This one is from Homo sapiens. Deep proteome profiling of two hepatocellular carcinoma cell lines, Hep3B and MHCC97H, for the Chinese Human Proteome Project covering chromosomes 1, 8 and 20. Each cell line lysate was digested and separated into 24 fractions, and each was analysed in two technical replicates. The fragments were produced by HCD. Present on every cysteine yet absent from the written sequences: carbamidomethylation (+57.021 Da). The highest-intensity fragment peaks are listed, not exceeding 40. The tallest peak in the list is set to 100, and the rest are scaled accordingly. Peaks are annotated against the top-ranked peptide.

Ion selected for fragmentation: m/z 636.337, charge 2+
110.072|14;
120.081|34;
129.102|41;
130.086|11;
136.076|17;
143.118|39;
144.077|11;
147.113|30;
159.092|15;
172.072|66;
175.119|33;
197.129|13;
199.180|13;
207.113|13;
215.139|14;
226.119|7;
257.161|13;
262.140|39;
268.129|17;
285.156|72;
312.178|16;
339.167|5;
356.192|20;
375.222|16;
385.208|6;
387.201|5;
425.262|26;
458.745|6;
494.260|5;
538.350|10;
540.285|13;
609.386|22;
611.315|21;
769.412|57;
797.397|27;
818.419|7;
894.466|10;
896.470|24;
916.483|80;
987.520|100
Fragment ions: {"175.119": "y1 +R", "312.178": "y2 +H", "425.262": "y3 +L", "538.350": "y4 +I", "609.386": "y5 +A", "769.412": "y6 +C", "385.208": "y6++", "916.483": "y7 +F", "458.745": "y7++", "987.520": "y8 +A", "494.260": "y8++", "172.072": "b2 +NG", "285.156": "b3 +L", "356.192": "b4 +A", "268.129": "b3-NH3", "339.167": "b4-NH3", "144.077": "a2", "257.161": "a3", "110.072": "immonium H", "120.081": "immonium F"}
Ranked matches:
* NGLAFCAILHR: almost certain
Elemental formula: C56H90N18O14S
Intensity explained: 62%
Cleavages seen: 9 of 10
Organism: Homo sapiens
Order not shown by the fragments: N1-G2